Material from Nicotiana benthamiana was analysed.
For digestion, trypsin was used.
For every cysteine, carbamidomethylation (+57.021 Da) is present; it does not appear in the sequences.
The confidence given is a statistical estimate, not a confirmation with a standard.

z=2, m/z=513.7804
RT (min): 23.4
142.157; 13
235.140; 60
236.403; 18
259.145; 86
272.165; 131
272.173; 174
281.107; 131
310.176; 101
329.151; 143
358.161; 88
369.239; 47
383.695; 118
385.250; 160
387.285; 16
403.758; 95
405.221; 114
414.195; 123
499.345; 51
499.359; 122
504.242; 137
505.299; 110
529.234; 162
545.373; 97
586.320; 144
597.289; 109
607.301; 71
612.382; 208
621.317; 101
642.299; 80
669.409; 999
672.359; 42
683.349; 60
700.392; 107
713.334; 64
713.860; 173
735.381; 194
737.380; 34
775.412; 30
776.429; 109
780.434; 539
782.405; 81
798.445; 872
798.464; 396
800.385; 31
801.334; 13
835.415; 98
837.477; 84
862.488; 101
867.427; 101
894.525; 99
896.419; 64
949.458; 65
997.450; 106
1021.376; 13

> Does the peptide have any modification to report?
No, none to report.

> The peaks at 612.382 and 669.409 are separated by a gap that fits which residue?
The step is 57.027; glycine (G) has residue mass 57.021 and matches it.

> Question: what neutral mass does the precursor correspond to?
1025.546 Da, where the mass equals 2 times (m/z − 1.00728).

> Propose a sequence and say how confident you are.
DIEGNILPR (very strong)

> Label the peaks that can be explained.
669.409 -> y6+, 798.445 -> y7+, 780.434 -> y7-H2O+, 612.382 -> y5+, 272.173 -> y2+, 529.234 -> b5+, 385.250 -> y3+, 414.195 -> IEGN internal, 835.415 -> b8-NH3+, 358.161 -> b3+, 642.299 -> b6+, 737.380 -> b7-H2O+

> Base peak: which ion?
m/z 669.409 is y6+: the last 6 residues (GNILPR), charge 1+.

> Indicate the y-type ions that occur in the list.
y2, y3, y5, y6 and y7.